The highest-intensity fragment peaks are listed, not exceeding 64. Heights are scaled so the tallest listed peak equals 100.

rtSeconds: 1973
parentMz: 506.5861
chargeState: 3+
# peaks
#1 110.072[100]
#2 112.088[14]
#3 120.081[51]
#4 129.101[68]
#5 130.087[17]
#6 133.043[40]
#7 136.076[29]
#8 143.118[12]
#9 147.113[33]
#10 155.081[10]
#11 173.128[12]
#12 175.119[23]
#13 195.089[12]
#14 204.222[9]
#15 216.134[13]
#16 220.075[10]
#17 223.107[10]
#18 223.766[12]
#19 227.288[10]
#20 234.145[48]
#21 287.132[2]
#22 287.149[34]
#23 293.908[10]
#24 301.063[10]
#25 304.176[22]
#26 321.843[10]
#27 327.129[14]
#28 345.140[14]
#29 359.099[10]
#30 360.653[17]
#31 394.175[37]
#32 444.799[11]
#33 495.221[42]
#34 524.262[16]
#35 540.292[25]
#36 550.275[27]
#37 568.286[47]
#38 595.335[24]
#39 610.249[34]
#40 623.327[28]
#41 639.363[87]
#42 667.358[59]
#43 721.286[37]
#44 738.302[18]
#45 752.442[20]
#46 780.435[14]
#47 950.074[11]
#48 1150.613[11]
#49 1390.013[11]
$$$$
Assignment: FRYTVLQDTC(cam)SK - firm, 99%
Chemical formula: C66H104N18O21S; Error: +1.4 ppm; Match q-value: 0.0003; Neutral mass: 1516.736 Da; Order not fixed by the main ion series: F1-R2, Y3-T4
What each peak is:
| m/z | ion |
|---|---|
| 147.113 | y1 |
| 234.145 | y2 |
| 394.175 | y3 |
| 495.221 | y4 |
| 610.249 | y5 |
| 738.302 | y6 |
| 304.176 | b2 |
| 568.286 | b4 |
| 667.358 | b5 |
| 780.435 | b6 |
| 129.101 | y1-H2O |
| 130.087 | y1-NH3 |
| 216.134 | y2-H2O |
| 721.286 | y6-NH3 |
| 360.653 | y6-H2O 2+ |
| 287.149 | b2-NH3 |
| 550.275 | b4-H2O |
| 540.292 | a4 |
| 639.363 | a5 |
| 752.442 | a6 |
| 327.129 | internal QDT-H2O |
| 345.140 | internal QDT |
| 112.088 | imm R-NH3 |
| 120.081 | imm F |
| 133.043 | imm C(cam) |
| 136.076 | imm Y |

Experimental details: The sample was prepared from Rattus rattus. Recorded for this sample: material: limb bone; extract: acid-insoluble guanidine hydrochloride extract. The protease used was trypsin. For these measurements the instrument was Q Exactive HF.